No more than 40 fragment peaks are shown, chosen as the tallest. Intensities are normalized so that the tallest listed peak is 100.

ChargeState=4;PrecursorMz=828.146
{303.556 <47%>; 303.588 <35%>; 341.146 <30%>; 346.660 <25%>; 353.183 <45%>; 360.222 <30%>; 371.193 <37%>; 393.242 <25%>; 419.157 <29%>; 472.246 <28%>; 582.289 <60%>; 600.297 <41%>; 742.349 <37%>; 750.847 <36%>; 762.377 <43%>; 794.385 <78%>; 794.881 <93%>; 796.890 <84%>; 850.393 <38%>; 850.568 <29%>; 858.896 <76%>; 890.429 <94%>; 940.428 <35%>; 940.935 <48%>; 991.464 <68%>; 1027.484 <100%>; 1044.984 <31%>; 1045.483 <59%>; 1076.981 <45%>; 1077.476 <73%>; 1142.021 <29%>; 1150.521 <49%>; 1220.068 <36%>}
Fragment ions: 353.183 = y7²⁺, 890.429 = y9, 1027.484 = y10, 794.385 = y15²⁺, 858.896 = y16²⁺, 940.428 = y17²⁺, 1076.981 = y20²⁺, 1150.521 = y21²⁺, 371.193 = b3, 600.297 = b6, 742.349 = y14-NH3²⁺, 762.377 = y15-CH4SO²⁺, 850.393 = y16-NH3²⁺, 1044.984 = y20-CH4SO²⁺, 1142.021 = y21-NH3²⁺, 582.289 = b6-H2O, 794.881 = y15²⁺+i, 940.935 = y17²⁺+i, 1045.483 = y20-CH4SO²⁺+i, 1077.476 = y20²⁺+i
Shortlist:
#1 ELQAGTPLSLFGDTYESQVM[Oxidation]VHGQGSSEGLR: 90%
Mods: oxidation on M20
Monoisotopic mass: 3308.5619 Da
Bonds covered: 10 of 30
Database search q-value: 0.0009
Protein match: 3-hydroxyanthranilate 3,4-dioxygenase (HAAO, Q0VCA8)
Protein positions: 193-223
Taxon: Bos taurus
Observed mass: 3308.555 Da
Stretches of unproven order: E1-Q3, A4-T6, P7-L10, G12-T14, S17-V21, G23-Q24, G25-R31

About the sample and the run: Sample organism: Bos taurus. The sample: strain: German Holstein; material: kidney cortex and medulla; medium: total mixed ration, 15% crude protein. The digestion used trypsin. MS/MS acquired on Q Exactive HF.